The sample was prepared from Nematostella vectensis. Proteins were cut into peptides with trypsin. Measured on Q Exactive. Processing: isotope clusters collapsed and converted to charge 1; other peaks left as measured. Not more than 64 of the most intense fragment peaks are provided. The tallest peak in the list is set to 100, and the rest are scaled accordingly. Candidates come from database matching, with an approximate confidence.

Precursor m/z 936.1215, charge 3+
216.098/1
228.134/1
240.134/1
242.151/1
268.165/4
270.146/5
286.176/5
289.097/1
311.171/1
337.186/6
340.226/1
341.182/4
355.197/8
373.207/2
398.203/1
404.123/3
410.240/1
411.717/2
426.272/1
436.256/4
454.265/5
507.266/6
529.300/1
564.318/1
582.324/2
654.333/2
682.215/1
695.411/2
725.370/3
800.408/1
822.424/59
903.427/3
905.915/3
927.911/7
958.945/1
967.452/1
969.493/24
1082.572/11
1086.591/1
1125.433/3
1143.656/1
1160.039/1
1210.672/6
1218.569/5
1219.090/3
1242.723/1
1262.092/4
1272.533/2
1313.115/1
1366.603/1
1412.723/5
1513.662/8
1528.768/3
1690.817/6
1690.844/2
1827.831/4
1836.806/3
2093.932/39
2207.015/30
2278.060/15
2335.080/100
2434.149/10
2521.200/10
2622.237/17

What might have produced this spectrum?
ALTSVGAIC(+57.02)QDYDSDKLFPAFGFGAR
Certainty: 99%

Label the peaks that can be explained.
ion	m/z
internal VGA	228.13
internal GAI	242.15
b3-H2O+	268.17
b3+	286.18
internal C(+57.02)Q	289.10
b4-H2O+	355.20
b4+	373.21
internal C(+57.02)QD	404.12
y8++	411.72
b5-H2O+	454.27
y5+	507.27
b6+	529.30
b7-H2O+	582.32
y6+	654.33
b8-H2O+	695.41
y7+	725.37
y8+	822.42
y16++	903.43
y17-NH3++	958.95
y17++	967.45
y9+	969.49
y10+	1082.57
y11+	1210.67
y13+	1412.72
y15+	1690.82
y18+	2093.93
y19+	2207.02
y20+	2278.06
y21+	2335.08
y22+	2434.15
y23+	2521.20
y24+	2622.24

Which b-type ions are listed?
b3, b4 and b6.

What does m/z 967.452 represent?
m/z 967.452 represents y17++, namely the last 17 residues (QDYDSDKLFPAFGFGAR), charge 2+.

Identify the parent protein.
C2 domain-containing protein (NEMVEDRAFT_v1g241105, A7RW53), residues 316 to 341.

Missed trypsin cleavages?
1 skipped, after K16.